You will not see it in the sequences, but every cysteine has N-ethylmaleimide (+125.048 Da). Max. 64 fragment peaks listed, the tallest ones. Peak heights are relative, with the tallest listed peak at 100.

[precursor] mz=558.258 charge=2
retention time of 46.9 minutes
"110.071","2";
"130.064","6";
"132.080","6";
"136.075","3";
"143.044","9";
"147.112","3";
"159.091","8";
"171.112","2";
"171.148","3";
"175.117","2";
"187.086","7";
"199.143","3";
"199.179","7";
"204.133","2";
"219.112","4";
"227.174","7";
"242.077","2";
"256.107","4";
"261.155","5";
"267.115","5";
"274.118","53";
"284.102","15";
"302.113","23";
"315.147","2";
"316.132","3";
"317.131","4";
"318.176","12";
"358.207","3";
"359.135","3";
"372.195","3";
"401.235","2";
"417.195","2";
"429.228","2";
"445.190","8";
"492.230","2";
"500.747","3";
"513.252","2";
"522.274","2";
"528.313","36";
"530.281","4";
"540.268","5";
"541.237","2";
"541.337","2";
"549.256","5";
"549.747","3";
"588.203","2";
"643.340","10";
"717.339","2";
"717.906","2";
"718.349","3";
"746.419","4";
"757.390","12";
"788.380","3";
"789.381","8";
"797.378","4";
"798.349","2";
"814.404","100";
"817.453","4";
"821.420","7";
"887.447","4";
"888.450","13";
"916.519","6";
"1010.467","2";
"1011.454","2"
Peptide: DWGNDPLGGGK, 99%
Modified residues: none | Theoretical neutral mass: 1114.5043 Da | Intensity explained: 63% | Bonds covered: 9 of 10 | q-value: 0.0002 | Observed mass: 1114.501 Da
Identified fragments:
814.404 → y9
274.118 → a2
528.313 → y6
302.113 → b2
284.102 → b2-H2O
757.390 → y8
318.176 → y4
643.340 → y7
159.091 → immonium W
549.256 → p-H2O^2
261.155 → y3
797.378 → y9-NH3
549.747 → p-NH3^2
500.747 → y10^2
147.112 → y1
359.135 → b3
204.133 → y2
588.203 → b5
171.112 → internal LG
492.230 → y10-NH3^2

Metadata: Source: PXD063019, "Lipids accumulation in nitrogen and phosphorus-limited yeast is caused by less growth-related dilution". Species in the dataset: Yarrowia lipolytica and Rhodotorula toruloides. The sample: strain: IFO0880; material: cells; method: label-free data-dependent acquisition, Orbitrap Fusion Lumos. Digested with trypsin. Fragmentation was carried out by HCD.